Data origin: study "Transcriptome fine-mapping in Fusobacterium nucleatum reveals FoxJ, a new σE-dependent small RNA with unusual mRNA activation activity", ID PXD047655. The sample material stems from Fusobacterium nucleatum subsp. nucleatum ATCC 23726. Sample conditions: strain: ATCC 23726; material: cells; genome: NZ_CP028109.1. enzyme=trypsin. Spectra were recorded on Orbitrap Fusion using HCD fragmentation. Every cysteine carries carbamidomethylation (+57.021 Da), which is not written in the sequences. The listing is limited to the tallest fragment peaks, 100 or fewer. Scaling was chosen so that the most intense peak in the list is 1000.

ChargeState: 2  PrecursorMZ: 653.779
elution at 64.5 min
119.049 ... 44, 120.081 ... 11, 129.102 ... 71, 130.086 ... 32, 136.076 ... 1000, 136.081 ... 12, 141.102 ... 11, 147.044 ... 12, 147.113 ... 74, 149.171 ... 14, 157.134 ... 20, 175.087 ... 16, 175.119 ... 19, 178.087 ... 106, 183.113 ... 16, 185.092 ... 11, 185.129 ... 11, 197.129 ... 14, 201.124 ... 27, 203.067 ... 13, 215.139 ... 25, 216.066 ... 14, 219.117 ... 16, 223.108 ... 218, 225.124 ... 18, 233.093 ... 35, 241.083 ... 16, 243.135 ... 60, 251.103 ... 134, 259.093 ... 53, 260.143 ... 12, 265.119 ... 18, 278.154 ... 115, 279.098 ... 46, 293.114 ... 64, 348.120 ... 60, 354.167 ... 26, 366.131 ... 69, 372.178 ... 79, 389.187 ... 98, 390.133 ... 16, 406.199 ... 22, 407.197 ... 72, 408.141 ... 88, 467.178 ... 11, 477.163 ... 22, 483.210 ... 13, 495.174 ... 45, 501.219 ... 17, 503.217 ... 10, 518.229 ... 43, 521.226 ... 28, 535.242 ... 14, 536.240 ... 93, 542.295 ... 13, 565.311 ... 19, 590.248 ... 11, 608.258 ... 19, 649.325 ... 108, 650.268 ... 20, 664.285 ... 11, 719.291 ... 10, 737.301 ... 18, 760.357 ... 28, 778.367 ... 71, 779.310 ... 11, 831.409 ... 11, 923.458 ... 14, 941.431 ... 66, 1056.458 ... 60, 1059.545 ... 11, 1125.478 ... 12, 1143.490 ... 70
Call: YSDYELEEMK 0.99
Modified residues: none | Formula: C57H83N11O22S | Intensity explained: 85% | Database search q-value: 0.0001 | Source protein: DUF4357 domain-containing protein (HMPREF0397_1328, D5RDP3) | Residues: 472-481 | Protein's organism: Fusobacterium nucleatum | Observed mass: 1305.543 Da
Annotated peaks:
136.08 Y immonium
223.11 a(2)
251.10 b(2)
278.15 y(2)
649.33 y(5)
389.19 y(3)-H2O
536.24 y(4)
408.14 int. DYE
372.18 int. ELE
147.11 y(1)
407.20 y(3)
129.10 y(1)-H2O
778.37 y(6)
1143.49 y(9)
366.13 b(3)
941.43 y(7)
293.11 int. YE
348.12 b(3)-H2O
1056.46 y(8)
243.14 int. EL
259.09 int. EE
279.10 int. DY
495.17 int. SDYE
518.23 y(4)-H2O
233.09 b(2)-H2O
130.09 y(1)-NH3
760.36 y(6)-H2O
521.23 int. DYEL
354.17 int. ELE-H2O
215.14 int. EL-CO
406.20 int. YEL
265.12 int. YE-CO
225.12 int. EL-H2O
501.22 int. ELEE
241.08 int. EE-H2O
390.13 int. EEM
535.24 int. YELE
203.07 int. SD
260.14 y(2)-H2O
1125.48 y(9)-H2O
503.22 int. LEEM